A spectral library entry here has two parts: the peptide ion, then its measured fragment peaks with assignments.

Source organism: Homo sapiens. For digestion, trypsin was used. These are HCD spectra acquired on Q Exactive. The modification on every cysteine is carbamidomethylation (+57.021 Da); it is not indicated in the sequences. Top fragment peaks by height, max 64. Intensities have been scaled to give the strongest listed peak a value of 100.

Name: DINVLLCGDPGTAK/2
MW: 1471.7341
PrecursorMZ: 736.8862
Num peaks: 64
102.056 7
110.073 12
120.082 26
129.104 27 y1-H2O
130.067 7
130.088 9 y1-NH3
136.078 16
147.115 20 y1
159.094 11
175.121 12
185.167 21
186.126 21 NV-CO internal
201.126 48 a2
214.121 16 NV internal
218.153 17 y2
228.138 6 IN internal
229.121 50 b2
235.113 10
259.098 13
261.160 6
327.206 9 INV internal
328.191 15
343.165 83 b3
347.216 6
354.173 7
365.221 19
372.183 15
399.231 9
414.243 14 a4
442.235 40 b4
455.270 12 y5-H2O
473.278 100 y5
538.290 7 b5-NH3
555.323 14 b5
590.297 10
608.321 10
623.340 7
645.323 13 y7
659.282 7
718.388 13
719.380 14
772.362 7
805.363 44 y8
824.399 19
832.437 7
842.424 8
895.455 8
918.443 54 y9
919.434 17
962.517 24
963.495 6
982.480 11 b9-H2O
1028.511 10
1031.531 52 y10
1033.516 6
1069.497 15
1070.516 7
1075.587 13
1086.552 8
1130.597 9 y11
1146.610 18
1244.636 7 y12
1245.662 9
1261.655 11
Confidence: 99%

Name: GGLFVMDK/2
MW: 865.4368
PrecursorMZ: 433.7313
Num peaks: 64
70.066 24
72.082 38 Imm-V
84.046 2
84.082 10 Imm-K-NH3
86.097 100 Imm-L/I
87.056 4 a2
88.040 3 Imm-D
101.072 4
102.056 5
104.054 3 Imm-M
110.073 7
115.051 3 b2
120.082 24 Imm-F
129.104 16 y1-H2O
130.067 2
130.087 7 y1-NH3
136.077 6
143.119 10 GL-CO internal
147.115 20 y1
156.079 4
159.116 2
169.135 3
171.079 4
171.114 2 GL internal
175.121 3
183.117 2
185.095 2
187.109 2
199.184 2
200.141 4 a3
201.126 3
213.089 4
219.082 4
219.152 5 FV-CO internal
228.136 8 b3
231.115 4
233.167 4 LF-CO internal
234.150 3
235.115 4
247.147 5 FV internal
251.105 10
253.133 7
261.161 2 LF internal
262.142 10 y2
278.157 4
294.184 15
347.223 3
360.161 2
363.031 3
384.685 16
391.236 3
393.185 13 y3
409.212 2
475.184 10
490.303 2
492.255 11 y4
493.239 3
556.277 4
589.372 4
619.349 2
639.327 17 y5
640.317 3
671.311 6
768.359 8
Confidence: 99%

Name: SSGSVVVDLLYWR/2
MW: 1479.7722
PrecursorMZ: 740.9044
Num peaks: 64
102.056 16
104.054 11
110.073 20
120.082 54
129.104 22
136.077 43 Imm-Y
145.063 9 SG internal
147.079 10 a2
147.114 17
157.136 21
171.152 17 VV-CO internal
173.131 15
175.074 11 b2
175.121 24 y1
183.116 9
183.152 10
185.131 12
197.131 9
199.146 13 VV internal
200.143 14
201.127 16
203.124 10
214.083 12 b3-H2O
215.143 10
216.100 11
221.132 13
226.123 10
228.137 12
244.172 9
287.138 11
299.066 13
301.119 34 b4-H2O
319.130 15 b4
361.204 12 y2
372.192 16
382.176 18
400.185 27 b5-H2O
402.254 10
413.224 11
418.199 11 b5
489.131 11
499.256 12 b6-H2O
513.270 9
524.272 20 y3
637.341 15
702.392 13
715.440 18
750.434 30 y5
802.416 12
859.432 10
865.471 53 y6
866.460 19
922.454 9
949.501 14
964.535 74 y7
965.522 37
966.486 11
993.500 9
1063.607 100 y8
1065.585 9
1086.545 11
1097.552 13
1162.635 16
1249.668 9
Confidence: 99%

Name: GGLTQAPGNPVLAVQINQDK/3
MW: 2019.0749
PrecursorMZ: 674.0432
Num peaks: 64
143.083 19
147.115 29 y1
169.135 28
175.121 17
197.131 24
201.126 48
204.137 20
215.142 23
228.137 23 b3
229.122 15
230.118 19
243.136 19
258.111 82
269.129 32 PGN internal
279.139 41
290.101 27
329.186 16 b4
333.181 18
340.167 22 APGN internal
343.197 22
403.191 20
440.224 16 b5-NH3
457.244 16 b5
465.246 16 PGNPV internal
504.243 36 y4
510.267 15 b6-H2O
528.279 19 b6
532.267 21
566.369 17
617.331 39 y5
631.345 26
645.319 18
649.351 17
655.329 16
656.365 20
688.362 24
728.364 25 y6-NH3
745.403 47
762.366 17
774.401 20
775.410 26
778.383 15 b9-H2O
779.372 23 b9-NH3
796.402 61 b9
797.392 25
799.389 19
803.407 31
804.392 17
844.460 43 y7
845.433 17
888.495 29
898.465 25 y8-NH3
915.499 68 y8
917.446 25
955.524 16
974.530 42
975.531 100
976.522 40
992.500 15
1003.534 19
1004.495 33
1028.588 92 y9
1203.613 18
1224.680 21
Confidence: 99%

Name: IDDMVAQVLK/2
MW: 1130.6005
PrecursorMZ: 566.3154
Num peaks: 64
84.046 5 Imm-Q-NH3
84.082 10 Imm-K-NH3
86.098 100 Imm-L/I
87.056 3
88.041 3 Imm-D
101.072 3 Imm-Q
102.056 5
104.054 4 Imm-M
110.073 25
120.083 12
129.104 12 y1-H2O
130.069 3
130.088 3 y1-NH3
136.077 7
147.115 9 y1
158.095 4
171.080 2
173.131 7
175.120 6
183.116 6
183.150 2
185.169 3
186.090 4
187.111 4
199.183 2
200.106 2 AQ internal
201.126 21 a2
213.088 2
215.105 3
217.085 4
222.107 3
226.084 2
229.121 12 b2
247.076 2
260.201 4 y2
269.130 2
270.117 2
288.204 6
299.175 6 VAQ internal
330.133 6
344.150 13 b3
346.146 3 DMV internal
359.269 3 y3
362.106 3 DDM internal
381.178 3
417.197 3
461.173 3
487.333 2 y4
521.259 3
529.278 2
549.247 2
558.375 11 y5
629.383 4
657.442 10 y6
660.274 2
714.395 3
744.437 5
745.451 5
759.351 2
788.484 6 y7
843.495 3
903.513 13 y8
945.558 3
1018.540 13 y9
Confidence: 99%